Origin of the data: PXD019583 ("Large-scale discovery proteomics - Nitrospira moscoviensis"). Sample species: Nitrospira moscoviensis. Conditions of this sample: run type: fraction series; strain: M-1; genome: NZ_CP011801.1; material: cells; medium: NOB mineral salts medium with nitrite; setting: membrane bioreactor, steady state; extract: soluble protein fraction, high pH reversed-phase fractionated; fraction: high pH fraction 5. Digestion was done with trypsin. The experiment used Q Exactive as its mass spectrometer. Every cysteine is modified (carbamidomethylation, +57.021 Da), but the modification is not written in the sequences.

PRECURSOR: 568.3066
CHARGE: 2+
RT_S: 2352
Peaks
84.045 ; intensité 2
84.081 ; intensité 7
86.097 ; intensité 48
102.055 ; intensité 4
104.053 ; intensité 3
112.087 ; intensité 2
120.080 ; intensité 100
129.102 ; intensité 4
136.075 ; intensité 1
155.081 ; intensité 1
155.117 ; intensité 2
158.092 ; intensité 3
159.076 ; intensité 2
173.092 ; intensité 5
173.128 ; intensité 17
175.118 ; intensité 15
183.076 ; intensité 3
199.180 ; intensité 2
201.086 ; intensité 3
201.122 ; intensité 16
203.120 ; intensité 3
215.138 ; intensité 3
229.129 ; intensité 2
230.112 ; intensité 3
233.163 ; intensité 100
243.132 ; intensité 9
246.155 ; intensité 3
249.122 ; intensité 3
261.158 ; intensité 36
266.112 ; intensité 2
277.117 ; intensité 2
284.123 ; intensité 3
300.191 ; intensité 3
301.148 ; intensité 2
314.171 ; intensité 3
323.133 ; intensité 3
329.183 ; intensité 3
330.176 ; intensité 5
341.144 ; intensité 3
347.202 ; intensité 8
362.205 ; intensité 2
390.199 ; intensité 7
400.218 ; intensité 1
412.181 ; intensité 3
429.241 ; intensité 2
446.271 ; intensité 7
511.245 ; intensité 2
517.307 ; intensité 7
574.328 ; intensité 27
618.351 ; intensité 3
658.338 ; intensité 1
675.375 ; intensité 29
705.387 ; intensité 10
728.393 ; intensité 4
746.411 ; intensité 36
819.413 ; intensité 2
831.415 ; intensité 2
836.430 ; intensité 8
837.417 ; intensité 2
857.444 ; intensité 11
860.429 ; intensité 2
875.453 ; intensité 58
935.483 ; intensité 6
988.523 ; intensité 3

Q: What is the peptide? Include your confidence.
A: FLEATGAVTAR
P(correct): 99%
Not ruled out: none in contention

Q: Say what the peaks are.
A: y1 = 175.118, y2 = 246.155, y3 = 347.202, y4 = 446.271, y5 = 517.307, y6 = 574.328, y7 = 675.375, y8 = 746.411, y9 = 875.453, b2 = 261.158, b3 = 390.199, y1-NH3 = 158.092, y2-NH3 = 229.129, y3-NH3 = 330.176, y4-NH3 = 429.241, y7-H2O^2 = 329.183, y9-H2O = 857.444, a2 = 233.163, a3 = 362.205, int AT-H2O = 155.081, int TG = 159.076, int AT = 173.092, int VT-CO = 173.128, int EA-H2O = 183.076, int EA = 201.086, int VT = 201.122, int LE-CO = 215.138, int ATG = 230.112, int LE = 243.132, int ATGA = 301.148, int LEA = 314.171, Imm-E-H2O = 84.045, Imm-L/I = 86.097, Imm-E = 102.055, Imm-R-NH3 = 112.087, Imm-F = 120.080

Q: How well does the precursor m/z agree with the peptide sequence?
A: Taking 568.3089 as the calculated m/z, the error equals -4.1 ppm.